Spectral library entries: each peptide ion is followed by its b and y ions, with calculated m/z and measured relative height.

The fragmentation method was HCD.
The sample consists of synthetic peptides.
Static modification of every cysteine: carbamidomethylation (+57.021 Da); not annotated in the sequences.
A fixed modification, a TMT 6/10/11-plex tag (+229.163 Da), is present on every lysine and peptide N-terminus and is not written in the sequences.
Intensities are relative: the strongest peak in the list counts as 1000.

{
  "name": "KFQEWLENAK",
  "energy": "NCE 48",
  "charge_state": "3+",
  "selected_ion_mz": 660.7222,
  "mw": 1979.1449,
  "ms2": [[294.218, 420, "b1++"], [367.752, 360, "b2++"], [376.276, 960, "y1"], [431.781, 860, "b3++"], [447.313, 460, "y2"], [496.302, 1000, "b4++"], [561.356, 370, "y3"], [587.428, 300, "b1"], [589.342, 190, "b5++"], [645.884, 50, "b6++"], [690.398, 250, "y4"], [710.405, 30, "b7++"], [734.497, 100, "b2"], [767.427, 20, "b8++"], [803.482, 120, "y5"], [862.555, 130, "b3"], [989.562, 30, "y6"], [991.598, 170, "b4"], [1118.604, 20, "y7"], [1177.677, 30, "b5"]]
}

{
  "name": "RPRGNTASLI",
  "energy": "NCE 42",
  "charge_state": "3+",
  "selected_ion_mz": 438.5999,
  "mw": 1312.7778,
  "ms2": [[132.102, 1000, "y1"], [193.639, 37, "b1++"], [245.186, 185, "y2"], [320.216, 148, "b3++"], [348.727, 130, "b4++"], [386.271, 222, "b1"], [405.748, 222, "b5++"], [456.272, 796, "b6++"], [464.764, 19, "y9++"], [491.791, 704, "b7++"], [535.307, 519, "b8++"], [591.849, 19, "b9++"], [911.537, 37, "b6"], [982.574, 37, "b7"], [1069.606, 19, "b8"]]
}

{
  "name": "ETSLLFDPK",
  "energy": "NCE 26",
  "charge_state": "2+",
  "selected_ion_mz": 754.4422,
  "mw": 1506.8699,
  "ms2": [[359.213, 50, "b1"], [376.276, 10, "y1"], [460.260, 20, "b2"], [473.328, 1000, "y2"], [547.292, 20, "b3"], [588.355, 30, "y3"], [660.377, 60, "b4"], [735.424, 40, "y4"], [773.461, 80, "b5"], [848.508, 30, "y5"], [920.529, 40, "b6"], [1035.556, 790, "b7"], [1048.624, 20, "y7"], [1149.672, 20, "y8"]]
}